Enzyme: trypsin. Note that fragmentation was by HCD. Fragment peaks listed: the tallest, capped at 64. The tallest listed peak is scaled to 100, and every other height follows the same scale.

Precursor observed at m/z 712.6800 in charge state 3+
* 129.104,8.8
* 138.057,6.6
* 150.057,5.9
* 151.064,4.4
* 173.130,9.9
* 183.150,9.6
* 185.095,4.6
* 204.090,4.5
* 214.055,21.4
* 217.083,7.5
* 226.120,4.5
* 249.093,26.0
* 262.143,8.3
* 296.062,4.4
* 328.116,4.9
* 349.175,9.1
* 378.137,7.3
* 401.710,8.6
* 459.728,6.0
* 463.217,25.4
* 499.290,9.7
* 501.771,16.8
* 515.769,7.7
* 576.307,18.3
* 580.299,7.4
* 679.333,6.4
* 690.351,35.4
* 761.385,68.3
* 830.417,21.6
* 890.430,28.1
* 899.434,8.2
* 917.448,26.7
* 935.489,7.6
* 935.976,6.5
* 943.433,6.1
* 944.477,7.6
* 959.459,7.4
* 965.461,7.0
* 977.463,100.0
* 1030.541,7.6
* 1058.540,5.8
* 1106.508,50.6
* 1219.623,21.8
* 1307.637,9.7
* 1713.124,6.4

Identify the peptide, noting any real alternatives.
TM[+15.9949]ENKPISLESEANLNSDK
Estimated confidence: 99%

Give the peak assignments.
y2 262.143 | y3 349.175 | y4 463.217 | y5 576.307 | y6 690.351 | y7 761.385 | y8 890.430 | y9 977.463 | y10 1106.508 | y17++ 944.477 | b2 249.093 | b3 378.137 | b7 830.417 | b8 917.448 | b9 1030.541 | b9++ 515.769 | b10++ 580.299 | y1-H2O 129.104 | y9-H2O 959.459 | b2-CH4SO 185.095 | b8-H2O 899.434 | b12-H2O++ 679.333 | internal ES 217.083

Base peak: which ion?
You are looking at y9 at m/z 977.463, which corresponds to the last 9 residues (SEANLNSDK), charge 1+.